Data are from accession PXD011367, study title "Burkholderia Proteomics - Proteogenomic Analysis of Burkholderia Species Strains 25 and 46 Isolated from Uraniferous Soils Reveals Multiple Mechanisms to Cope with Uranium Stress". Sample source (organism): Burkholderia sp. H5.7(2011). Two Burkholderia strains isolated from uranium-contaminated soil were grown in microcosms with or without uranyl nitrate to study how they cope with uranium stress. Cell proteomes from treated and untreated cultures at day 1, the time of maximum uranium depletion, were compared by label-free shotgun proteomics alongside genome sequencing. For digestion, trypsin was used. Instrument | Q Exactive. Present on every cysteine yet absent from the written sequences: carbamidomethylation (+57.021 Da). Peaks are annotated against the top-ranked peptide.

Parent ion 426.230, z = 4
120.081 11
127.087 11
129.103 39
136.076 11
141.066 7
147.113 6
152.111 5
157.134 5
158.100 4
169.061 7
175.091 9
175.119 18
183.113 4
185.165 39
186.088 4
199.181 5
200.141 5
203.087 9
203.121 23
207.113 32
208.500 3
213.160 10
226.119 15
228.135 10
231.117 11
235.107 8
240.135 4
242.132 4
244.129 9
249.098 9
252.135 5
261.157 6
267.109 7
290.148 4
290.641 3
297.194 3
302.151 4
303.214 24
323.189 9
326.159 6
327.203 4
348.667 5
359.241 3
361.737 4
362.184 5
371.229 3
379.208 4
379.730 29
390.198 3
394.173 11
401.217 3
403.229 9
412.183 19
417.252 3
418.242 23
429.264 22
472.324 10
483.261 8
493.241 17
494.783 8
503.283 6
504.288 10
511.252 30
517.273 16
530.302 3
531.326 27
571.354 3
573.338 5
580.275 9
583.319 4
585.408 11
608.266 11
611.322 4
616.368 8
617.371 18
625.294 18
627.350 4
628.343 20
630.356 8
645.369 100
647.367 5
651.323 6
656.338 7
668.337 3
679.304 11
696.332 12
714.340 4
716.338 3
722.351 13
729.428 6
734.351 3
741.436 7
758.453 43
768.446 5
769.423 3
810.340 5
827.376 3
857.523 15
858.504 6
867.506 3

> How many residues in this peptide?
15 residues in total.

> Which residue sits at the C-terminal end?
Lysine, i.e. K.

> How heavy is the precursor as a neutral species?
It is 1700.891 Da, since (m/z − 1.00728) × 4 gives that value.

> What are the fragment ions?
147.113 y1 +K
303.214 y2 +R
152.111 y2++
418.242 y3 +D
531.326 y4 +I
645.369 y5 +N
323.189 y5++
758.453 y6 +I
379.730 y6++
857.523 y7 +V
429.264 y7++
494.783 y8++ +M
530.302 y9++ +A
714.340 b7
129.103 y1-H2O
401.217 y3-NH3
628.343 y5-NH3
169.061 b2-H2O
412.183 b4-H2O
511.252 b5-H2O
625.294 b6-H2O
696.332 b7-H2O
348.667 b7-H2O++
827.376 b8-H2O
175.091 internal AM-CO
185.165 internal VI-CO
186.088 internal NA
200.141 internal IN-CO
203.087 internal AM
203.121 internal MV-CO
213.160 internal VI
228.135 internal IN
231.117 internal MV
244.129 internal DK
302.151 internal AMV
327.203 internal VIN

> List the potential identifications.
EGDKVNAMVINIDRK
Confidence: 99%
Alternatives: none found

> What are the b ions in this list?
b7.